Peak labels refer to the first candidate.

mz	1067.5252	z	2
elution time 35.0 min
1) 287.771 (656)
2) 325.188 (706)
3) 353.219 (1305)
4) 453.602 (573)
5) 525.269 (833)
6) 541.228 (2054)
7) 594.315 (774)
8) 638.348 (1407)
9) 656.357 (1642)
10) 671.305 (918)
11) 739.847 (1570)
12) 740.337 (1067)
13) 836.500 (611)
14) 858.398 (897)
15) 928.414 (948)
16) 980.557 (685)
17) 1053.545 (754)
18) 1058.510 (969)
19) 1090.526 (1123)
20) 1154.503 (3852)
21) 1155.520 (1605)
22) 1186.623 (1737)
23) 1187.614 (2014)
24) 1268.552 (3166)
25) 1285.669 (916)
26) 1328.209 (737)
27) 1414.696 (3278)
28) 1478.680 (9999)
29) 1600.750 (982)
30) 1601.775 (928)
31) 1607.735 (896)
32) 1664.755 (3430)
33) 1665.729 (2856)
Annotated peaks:
- y4, 671.305
- y6 +AW, 928.414
- y8 +PE, 1154.503
- y9 +N, 1268.552
- y11 +PI, 1478.680
- y11^2, 739.847
- y12 +E, 1607.735
- y13 +G, 1664.755
- b7, 656.357
- b10 +PIN, 980.557
- y11-64, 1414.696
- y13-64, 1600.750
- b4-18, 353.219
- b7-18, 638.348
- prec-18^2, 1058.510
- PIN internal, 325.188
Shortlist:
#1 LLGSVGEPINPEAWM[Oxidation]WYR: very likely
Formula: C99H144N24O27S | Calculated monoisotopic mass: 2133.0353 Da | Precursor mass error: +0.2 ppm | Backbone bonds with an ion: 7 of 17 | Neutral mass: 2133.036 Da | Residues whose order the peaks leave open: L1-V5, P8-I9, P11-E12, A13-W14, M15-R18

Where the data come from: Species of origin: Myxococcus xanthus. Sample details: material: cells; treatment: biotin 100 µM and cephalexin 35 µg/ml; time: 4 h; medium: 1% CTT liquid medium; extract: streptavidin enrichment of biotinylated proteins, on-bead tryptic digest. Cleavage enzyme: trypsin. Acquired on Orbitrap Exploris 480 with HCD.